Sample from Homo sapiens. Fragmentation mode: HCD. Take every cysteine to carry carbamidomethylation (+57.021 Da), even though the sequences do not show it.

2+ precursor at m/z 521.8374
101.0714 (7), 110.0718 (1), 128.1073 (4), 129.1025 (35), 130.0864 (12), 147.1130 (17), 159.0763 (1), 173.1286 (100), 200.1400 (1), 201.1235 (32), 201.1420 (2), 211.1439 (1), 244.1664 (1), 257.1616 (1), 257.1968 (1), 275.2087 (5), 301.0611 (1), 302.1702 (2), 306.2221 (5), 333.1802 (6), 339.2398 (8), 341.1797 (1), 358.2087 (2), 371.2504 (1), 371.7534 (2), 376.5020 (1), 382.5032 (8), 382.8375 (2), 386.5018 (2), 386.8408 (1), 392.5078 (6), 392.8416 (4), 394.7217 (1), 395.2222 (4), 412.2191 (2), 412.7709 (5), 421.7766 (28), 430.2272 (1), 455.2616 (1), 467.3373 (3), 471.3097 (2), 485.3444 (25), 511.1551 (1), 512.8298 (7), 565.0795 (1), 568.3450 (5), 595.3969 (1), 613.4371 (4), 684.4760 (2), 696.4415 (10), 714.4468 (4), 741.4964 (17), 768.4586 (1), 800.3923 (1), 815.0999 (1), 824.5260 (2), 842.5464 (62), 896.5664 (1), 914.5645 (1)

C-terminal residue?
K (lysine).

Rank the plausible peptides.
{"TVTGAKPLKK": "99%"}

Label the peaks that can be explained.
129.1025 is y(1)-H2O, 130.0864 is y(1)-NH3, 147.1130 is y(1), 159.0763 is int(TG), 173.1286 is a(2), 200.1400 is int(AK), 201.1235 is b(2), 211.1439 is int(PL), 257.1616 is int(GAK), 257.1968 is y(2)-H2O, 275.2087 is y(2), 302.1702 is b(3), 339.2398 is int(KPL), 341.1797 is b(4)-H2O, 358.2087 is int(TGAK), 371.2504 is y(7)++, 412.2191 is b(5)-H2O, 412.7709 is y(8)-H2O++, 421.7766 is y(8)++, 430.2272 is b(5), 467.3373 is y(4)-H2O, 471.3097 is y(9)++, 485.3444 is y(4), 512.8298 is precursor-H2O++, 613.4371 is y(5), 684.4760 is y(6), 741.4964 is y(7), 768.4586 is b(8), 824.5260 is y(8)-H2O, 842.5464 is y(8), 896.5664 is b(9)

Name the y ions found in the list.
y1, y2, y4, y5, y6, y7, y8 and y9.